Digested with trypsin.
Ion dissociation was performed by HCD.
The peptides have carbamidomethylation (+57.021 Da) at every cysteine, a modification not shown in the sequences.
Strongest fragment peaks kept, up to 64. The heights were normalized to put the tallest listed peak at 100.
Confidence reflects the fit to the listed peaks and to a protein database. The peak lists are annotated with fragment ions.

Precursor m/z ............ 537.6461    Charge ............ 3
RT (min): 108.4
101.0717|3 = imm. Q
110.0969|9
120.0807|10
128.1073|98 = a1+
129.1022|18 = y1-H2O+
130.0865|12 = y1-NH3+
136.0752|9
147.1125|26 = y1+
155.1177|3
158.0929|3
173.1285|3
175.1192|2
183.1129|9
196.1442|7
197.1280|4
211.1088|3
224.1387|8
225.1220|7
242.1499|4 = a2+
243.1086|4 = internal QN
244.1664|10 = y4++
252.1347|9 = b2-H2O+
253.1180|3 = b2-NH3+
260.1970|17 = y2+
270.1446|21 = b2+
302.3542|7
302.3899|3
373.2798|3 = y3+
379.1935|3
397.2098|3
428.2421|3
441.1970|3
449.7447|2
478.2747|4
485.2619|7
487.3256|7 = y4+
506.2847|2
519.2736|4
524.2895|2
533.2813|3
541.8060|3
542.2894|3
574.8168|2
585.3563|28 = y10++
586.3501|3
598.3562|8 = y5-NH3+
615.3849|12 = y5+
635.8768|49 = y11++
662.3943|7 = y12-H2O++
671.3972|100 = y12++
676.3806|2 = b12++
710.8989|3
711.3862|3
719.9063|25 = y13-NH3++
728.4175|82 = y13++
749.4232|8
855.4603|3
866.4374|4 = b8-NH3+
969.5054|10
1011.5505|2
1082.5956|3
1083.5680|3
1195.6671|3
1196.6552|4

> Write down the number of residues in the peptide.
14 amino acid residues.

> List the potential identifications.
[Acetyl]-LNATGRDLLQNLLK
Conf.: secure, 99%

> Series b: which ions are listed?
b2 and b12.

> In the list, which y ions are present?
y1, y2, y3, y4, y5, y10, y11, y12 and y13.